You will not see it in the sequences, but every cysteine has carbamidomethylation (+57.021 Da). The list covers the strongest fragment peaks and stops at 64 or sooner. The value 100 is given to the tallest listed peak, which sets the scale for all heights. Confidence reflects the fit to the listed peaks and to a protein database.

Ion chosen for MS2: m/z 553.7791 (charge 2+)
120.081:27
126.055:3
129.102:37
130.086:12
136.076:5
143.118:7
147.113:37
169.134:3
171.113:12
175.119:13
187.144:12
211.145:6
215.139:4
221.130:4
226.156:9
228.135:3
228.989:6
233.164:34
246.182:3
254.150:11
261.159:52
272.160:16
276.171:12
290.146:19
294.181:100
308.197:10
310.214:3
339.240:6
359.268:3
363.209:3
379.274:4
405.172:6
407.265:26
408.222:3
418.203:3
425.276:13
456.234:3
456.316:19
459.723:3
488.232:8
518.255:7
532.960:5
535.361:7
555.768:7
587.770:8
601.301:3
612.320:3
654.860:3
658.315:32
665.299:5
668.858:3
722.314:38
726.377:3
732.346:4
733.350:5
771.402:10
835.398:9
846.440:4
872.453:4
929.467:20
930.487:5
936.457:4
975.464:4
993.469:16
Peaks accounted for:
143.118: a2
171.113: b2
175.119: y1
254.150: b3-H2O
272.160: b3
290.146: y2
405.172: y3
418.203: y7^2+
459.723: y8-H2O^2+
488.232: y9-H2O^2+
518.255: y4
658.315: y6-CH4SO
665.299: y5
722.314: y6
771.402: y7-CH4SO
835.398: y7
872.453: y8-CH4SO
929.467: y9-CH4SO
975.464: y9-H2O
993.469: y9
Proposed peptides:
  IGTLGM(ox)IDDR: 99%
Monoisotopic mass: 1105.5438 Da; Explained intensity: 31%; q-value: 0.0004; Measured neutral mass: 1105.544 Da; Stretches of unproven order: none

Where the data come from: Experimental condition: organism: Metallosphaera javensis and Candidatus Micrarchaeota ARM-1; material: whole cells; treatment: co-culture with symbiont ARM-1. Digestion was done with trypsin. Note that the data were acquired on Orbitrap Exploris 480 with HCD fragmentation.